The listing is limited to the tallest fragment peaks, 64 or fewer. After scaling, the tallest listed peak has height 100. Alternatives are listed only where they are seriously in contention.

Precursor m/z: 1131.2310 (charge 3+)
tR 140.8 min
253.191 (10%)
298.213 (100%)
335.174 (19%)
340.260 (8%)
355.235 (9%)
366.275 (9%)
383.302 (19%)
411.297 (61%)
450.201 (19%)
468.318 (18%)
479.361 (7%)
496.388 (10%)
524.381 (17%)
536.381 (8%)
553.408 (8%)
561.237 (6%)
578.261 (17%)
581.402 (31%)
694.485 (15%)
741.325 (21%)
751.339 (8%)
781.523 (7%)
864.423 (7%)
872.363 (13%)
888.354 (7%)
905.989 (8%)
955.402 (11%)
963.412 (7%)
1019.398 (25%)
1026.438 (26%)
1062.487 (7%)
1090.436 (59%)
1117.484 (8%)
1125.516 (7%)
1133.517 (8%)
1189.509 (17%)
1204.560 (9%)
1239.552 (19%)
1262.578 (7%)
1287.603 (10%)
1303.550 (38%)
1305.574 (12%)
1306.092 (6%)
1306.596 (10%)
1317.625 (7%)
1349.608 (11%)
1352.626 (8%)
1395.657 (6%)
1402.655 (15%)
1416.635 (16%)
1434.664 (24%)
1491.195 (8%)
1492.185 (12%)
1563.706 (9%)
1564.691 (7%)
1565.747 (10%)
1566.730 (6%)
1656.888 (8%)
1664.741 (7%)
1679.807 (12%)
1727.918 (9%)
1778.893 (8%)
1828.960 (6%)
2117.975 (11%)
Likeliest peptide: ALLLLGLSSGPDHPDVAATFINVAM[+15.9949]MYQDMGK
Confidence in the match: 0.80
Alternative assignments: ALLLLGLSSGPDHPDVAATFINVAMM[+15.9949]YQDMGK (0.20)
The peaks do not settle the modification site.
Peak assignments (first sequence):
253.191 (10%) unknown
298.213 (100%) b3
335.174 (19%) y3
340.260 (8%) internal LLL
355.235 (9%) unknown
366.275 (9%) unknown
383.302 (19%) a4
411.297 (61%) b4
450.201 (19%) y4
468.318 (18%) unknown
479.361 (7%) unknown
496.388 (10%) a5
524.381 (17%) b5
536.381 (8%) unknown
553.408 (8%) a6
561.237 (6%) y5-NH3
578.261 (17%) y5
581.402 (31%) b6
694.485 (15%) b7
741.325 (21%) y6
751.339 (8%) unknown
781.523 (7%) b8
864.423 (7%) unknown
872.363 (13%) y7
888.354 (7%) unknown
905.989 (8%) b19-H2O++
955.402 (11%) y8-CH4SO
963.412 (7%) unknown
1019.398 (25%) y8
1026.438 (26%) y9-CH4SO
1062.487 (7%) unknown
1090.436 (59%) y9
1117.484 (8%) unknown
1125.516 (7%) unknown
1133.517 (8%) unknown
1189.509 (17%) y10
1204.560 (9%) unknown
1239.552 (19%) y11-CH4SO
1262.578 (7%) y23++
1287.603 (10%) unknown
1303.550 (38%) y11
1305.574 (12%) unknown
1306.092 (6%) y24++
1306.596 (10%) y24++ isotope
1317.625 (7%) unknown
1349.608 (11%) y25++
1352.626 (8%) y12-CH4SO
1395.657 (6%) unknown
1402.655 (15%) y27-CH4SO++
1416.635 (16%) y12
1434.664 (24%) y27++
1491.195 (8%) y28++
1492.185 (12%) unknown
1563.706 (9%) y13
1564.691 (7%) unknown
1565.747 (10%) unknown
1566.730 (6%) unknown
1656.888 (8%) b17
1664.741 (7%) y14
1679.807 (12%) unknown
1727.918 (9%) b18
1778.893 (8%) unknown
1828.960 (6%) b19
2117.975 (11%) y19

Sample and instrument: Species: Arabidopsis thaliana. Experimental condition: material: seedlings; time: 8 days growth, 6 h biotin labelling; medium: liquid medium; extract: streptavidin-purified biotinylated proteins, on-bead trypsin digest. For digestion, trypsin was used. Spectra from Q Exactive Plus.